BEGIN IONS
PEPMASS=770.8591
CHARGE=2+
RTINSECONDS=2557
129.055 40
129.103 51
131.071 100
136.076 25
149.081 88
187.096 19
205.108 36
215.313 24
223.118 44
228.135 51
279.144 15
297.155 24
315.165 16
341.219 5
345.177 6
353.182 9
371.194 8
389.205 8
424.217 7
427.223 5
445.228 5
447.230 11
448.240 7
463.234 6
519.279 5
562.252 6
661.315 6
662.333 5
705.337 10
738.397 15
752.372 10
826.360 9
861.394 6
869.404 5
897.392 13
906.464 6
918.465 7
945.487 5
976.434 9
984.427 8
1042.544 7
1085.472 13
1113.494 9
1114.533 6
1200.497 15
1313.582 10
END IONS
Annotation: 424.217: y3 +NYK; 826.360: y7; 897.392: y8 +A; 984.427: y9 +S; 1085.472: y10 +T; 1200.497: y11 +D; 1313.582: y12 +I; 228.135: b2 +LN; 341.219: b3 +I; 129.103: y1-H2O; 136.076: imm. Y
Call: LNIDTSASADENYK [99%]
Mods: none
Formula: C64H101N17O27
Monoisotopic mass: 1539.7053 Da
Intensity explained: 26%
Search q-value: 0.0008
Taxon: Plasmodium falciparum

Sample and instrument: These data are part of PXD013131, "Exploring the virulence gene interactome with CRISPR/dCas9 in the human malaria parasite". The sample material stems from Plasmodium falciparum 3D7. The sample: strain: 3D7. Enzyme used for proteolysis: trypsin. Instrument and fragmentation method: Q Exactive HF-X, HCD.